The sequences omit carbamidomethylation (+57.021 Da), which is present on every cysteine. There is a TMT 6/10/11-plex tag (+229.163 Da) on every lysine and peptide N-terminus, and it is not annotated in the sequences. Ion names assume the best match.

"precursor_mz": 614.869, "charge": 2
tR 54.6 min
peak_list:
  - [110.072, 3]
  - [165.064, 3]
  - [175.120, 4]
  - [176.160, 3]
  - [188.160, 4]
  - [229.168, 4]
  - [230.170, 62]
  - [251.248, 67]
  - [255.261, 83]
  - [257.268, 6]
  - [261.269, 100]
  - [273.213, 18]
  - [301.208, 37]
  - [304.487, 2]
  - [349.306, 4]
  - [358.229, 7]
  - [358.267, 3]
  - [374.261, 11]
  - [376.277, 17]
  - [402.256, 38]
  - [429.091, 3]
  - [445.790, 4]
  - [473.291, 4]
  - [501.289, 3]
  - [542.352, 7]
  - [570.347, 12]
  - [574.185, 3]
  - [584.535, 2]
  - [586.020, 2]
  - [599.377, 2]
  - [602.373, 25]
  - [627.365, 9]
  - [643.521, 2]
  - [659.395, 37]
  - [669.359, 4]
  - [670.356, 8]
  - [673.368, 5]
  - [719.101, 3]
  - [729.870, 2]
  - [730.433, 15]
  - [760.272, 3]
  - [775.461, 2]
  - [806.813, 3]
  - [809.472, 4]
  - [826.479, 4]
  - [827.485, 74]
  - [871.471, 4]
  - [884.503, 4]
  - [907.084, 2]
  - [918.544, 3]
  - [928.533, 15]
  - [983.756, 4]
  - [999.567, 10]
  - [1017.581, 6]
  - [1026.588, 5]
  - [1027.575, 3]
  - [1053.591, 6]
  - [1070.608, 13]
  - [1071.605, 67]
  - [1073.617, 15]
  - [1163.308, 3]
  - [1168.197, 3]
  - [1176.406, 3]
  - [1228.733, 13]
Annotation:
| m/z | ion |
|---|---|
| 376.28 | y1 |
| 602.37 | y3 |
| 659.40 | y4 |
| 730.43 | y5 |
| 827.49 | y6 |
| 928.53 | y7 |
| 301.21 | b1 |
| 402.26 | b2 |
| 570.35 | b4 |
| 627.37 | b5 |
| 358.27 | y1-H2O |
| 809.47 | y6-H2O |
| 273.21 | a1 |
| 374.26 | a2 |
| 542.35 | a4 |
| 599.38 | a5 |
| 1228.73 | p |
| 230.17 | tag ion |
Plausible peptides:
1) ATPAGPEK | secure
PTMs: only the fixed ones; Explained intensity: 45%; Measured neutral mass: 1227.723 Da; Stretches of unproven order: P6-E7

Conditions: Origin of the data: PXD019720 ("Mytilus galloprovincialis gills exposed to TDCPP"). The sample was sourced from Mytilus galloprovincialis. Enzyme: trypsin. What were the spectra measured on? LTQ Orbitrap Elite.